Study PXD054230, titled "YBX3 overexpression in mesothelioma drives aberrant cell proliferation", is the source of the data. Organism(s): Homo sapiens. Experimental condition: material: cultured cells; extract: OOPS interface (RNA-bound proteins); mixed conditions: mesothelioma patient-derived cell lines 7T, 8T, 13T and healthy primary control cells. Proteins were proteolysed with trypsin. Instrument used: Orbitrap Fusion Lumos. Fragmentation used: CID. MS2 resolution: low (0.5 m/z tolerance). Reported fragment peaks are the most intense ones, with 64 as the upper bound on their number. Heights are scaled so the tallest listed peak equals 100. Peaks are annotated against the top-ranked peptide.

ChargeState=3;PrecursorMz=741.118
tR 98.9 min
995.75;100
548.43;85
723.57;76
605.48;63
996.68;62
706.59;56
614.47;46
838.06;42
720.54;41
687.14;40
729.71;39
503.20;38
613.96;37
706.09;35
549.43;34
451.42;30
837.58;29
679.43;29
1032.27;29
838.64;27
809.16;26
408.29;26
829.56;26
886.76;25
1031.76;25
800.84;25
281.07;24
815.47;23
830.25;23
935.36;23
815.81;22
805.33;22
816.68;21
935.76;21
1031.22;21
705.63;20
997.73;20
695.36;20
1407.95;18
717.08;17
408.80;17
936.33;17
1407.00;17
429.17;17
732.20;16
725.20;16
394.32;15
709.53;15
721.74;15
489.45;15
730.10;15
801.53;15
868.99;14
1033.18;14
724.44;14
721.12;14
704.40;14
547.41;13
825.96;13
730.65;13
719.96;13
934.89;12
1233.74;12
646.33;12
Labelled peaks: 451.42 is y1; 489.45 is a2; 548.43 is y2; 549.43 is y2 M+1; 605.48 is y3; 613.96 is y9^2; 704.40 is b10^2; 721.12 is y11^2; 809.16 is b12^2; 815.47 is y5; 837.58 is b13^2; 995.75 is b6; 996.68 is b6 M+1; 1407.00 is b10; 1407.95 is b10 M+1
Top candidate: [TMTpro]-VLTYTIPISNPLGPK[TMTpro]
Probability: 90%
Formula: C92[13C]14H175N19[15N]4O27; Calculated mass: 2220.3379 Da; Bond coverage: 6 of 14; Protein match: Protein Aster-A (GRAMD1A, Q96CP6); Species: Homo sapiens; Measured neutral mass: 2220.332 Da; Order not shown by the fragments: V1-Y4, T5-I6, P7-N10, P11-L12